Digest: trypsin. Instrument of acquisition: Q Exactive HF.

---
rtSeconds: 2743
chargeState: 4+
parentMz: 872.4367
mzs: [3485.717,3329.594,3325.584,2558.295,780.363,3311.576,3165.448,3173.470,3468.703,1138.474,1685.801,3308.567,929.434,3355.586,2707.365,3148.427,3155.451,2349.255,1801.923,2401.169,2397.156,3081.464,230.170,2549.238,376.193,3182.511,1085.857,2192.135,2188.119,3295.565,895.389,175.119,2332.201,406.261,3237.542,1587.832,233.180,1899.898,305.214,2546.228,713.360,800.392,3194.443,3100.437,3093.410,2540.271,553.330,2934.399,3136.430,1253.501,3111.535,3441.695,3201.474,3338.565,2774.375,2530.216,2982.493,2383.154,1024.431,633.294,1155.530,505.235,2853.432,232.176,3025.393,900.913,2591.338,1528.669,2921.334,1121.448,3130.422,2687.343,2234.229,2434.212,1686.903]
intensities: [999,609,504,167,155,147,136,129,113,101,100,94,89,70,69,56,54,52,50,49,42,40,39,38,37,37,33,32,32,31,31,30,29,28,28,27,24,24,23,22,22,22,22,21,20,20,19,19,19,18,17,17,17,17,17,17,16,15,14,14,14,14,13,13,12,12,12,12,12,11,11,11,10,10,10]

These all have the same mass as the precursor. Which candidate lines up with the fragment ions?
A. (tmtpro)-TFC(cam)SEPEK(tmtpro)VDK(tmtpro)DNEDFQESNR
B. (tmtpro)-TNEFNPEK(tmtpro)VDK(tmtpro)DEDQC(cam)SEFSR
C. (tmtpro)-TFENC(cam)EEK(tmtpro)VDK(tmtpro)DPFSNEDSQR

Result: A, (tmtpro)-TFC(cam)SEPEK(tmtpro)VDK(tmtpro)DNEDFQESNR. Ion types: b and y; matched: 32 for A, 3 for B and 8 for C.

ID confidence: 99%
Assignments: y16 2558.295 | y6 780.363 | y9 1138.474 | y11 1685.801 | b5 929.434 | b15 2707.365 | b12 2349.255 | b10 1801.923 | y20 3081.464 | y3 376.193 | b20-17 3295.565 | y7 895.389 | y1 175.119 | y14 2332.201 | b1 406.261 | b8 1587.832 | y13 1899.898 | intact tag 305.214 | b3 713.360 | b4 800.392 | y16-18 2540.271 | b2 553.330 | y19 2934.399 | y10 1253.501 | b18 3111.535 | y18 2774.375 | b17 2982.493 | y8 1024.431 | y5 633.294 | b7 1155.530 | y4 505.235 | y12^2 900.913 | y9-17 1121.448 | y17 2687.343 | b11 2234.229 | b9 1686.903